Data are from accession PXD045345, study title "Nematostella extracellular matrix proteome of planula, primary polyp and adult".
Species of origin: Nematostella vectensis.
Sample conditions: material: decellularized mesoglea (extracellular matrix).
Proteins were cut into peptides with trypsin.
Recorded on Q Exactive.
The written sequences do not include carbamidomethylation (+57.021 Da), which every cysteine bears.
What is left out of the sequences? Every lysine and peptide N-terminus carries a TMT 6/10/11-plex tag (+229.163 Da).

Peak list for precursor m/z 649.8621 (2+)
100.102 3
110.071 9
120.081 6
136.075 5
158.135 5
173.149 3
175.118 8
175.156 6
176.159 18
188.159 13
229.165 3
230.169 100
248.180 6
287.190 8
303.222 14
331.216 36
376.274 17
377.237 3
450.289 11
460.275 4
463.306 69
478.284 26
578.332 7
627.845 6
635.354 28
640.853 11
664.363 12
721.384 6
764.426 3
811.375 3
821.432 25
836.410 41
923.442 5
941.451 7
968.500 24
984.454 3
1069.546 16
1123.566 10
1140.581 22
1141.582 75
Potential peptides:
  TFWGDSK | 0.99
Modifications: only the fixed ones
Molecular formula: C55[13C]8H93N11[15N]2O16
Theoretical neutral mass: 1297.7072 Da
Precursor error: +1.9 ppm
Explained intensity: 66%
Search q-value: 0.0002
Neutral mass: 1297.710 Da
Residues whose order the peaks leave open: none
Peak assignments: Imm-F (120.08), cleaved tag (230.17), a1 (303.22), b1 (331.22), y1 (376.27), a2 (450.29), b2-H2O (460.28), y2 (463.31), b2 (478.28), y3 (578.33), y4 (635.35), precursor-H2O 2+ (640.85), b3 (664.36), b4 (721.38), y5 (821.43), b5 (836.41), b6 (923.44), y6 (968.50)